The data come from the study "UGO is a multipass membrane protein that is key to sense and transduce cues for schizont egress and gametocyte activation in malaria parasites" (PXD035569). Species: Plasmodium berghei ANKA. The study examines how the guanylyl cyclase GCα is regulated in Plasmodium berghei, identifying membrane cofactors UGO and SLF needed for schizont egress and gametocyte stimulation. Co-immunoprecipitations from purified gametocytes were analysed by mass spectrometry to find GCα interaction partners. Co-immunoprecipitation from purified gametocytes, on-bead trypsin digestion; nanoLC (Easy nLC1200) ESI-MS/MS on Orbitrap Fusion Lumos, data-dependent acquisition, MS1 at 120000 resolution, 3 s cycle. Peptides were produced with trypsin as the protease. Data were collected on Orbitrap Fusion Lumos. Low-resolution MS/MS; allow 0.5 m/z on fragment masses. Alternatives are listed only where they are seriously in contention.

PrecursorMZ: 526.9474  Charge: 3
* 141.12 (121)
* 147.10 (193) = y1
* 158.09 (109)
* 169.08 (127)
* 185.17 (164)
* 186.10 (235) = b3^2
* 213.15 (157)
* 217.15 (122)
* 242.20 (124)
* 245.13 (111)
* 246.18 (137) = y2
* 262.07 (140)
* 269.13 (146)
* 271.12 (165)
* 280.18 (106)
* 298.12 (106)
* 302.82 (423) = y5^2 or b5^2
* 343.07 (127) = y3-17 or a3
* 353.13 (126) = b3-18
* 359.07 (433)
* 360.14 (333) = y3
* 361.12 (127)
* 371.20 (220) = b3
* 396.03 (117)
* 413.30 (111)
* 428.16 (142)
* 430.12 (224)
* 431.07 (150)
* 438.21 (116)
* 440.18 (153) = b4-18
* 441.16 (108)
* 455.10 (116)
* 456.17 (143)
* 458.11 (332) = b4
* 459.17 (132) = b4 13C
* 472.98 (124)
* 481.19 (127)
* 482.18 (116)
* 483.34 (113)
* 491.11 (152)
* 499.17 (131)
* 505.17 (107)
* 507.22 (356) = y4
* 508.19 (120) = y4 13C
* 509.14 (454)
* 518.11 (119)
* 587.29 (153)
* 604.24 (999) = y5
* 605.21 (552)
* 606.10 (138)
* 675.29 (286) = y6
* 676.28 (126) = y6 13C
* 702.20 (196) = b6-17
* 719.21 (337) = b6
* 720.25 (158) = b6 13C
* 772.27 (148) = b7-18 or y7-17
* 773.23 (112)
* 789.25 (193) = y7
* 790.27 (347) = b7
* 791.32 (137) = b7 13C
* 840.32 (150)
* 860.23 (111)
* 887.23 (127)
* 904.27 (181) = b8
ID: KLESFNANAPFNVK
P(correct): 99%
Mods: none
Monoisotopic mass: 1577.8202 Da
Explained intensity: 49%
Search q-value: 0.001
Order taken from the database: K1-E3, F5-N6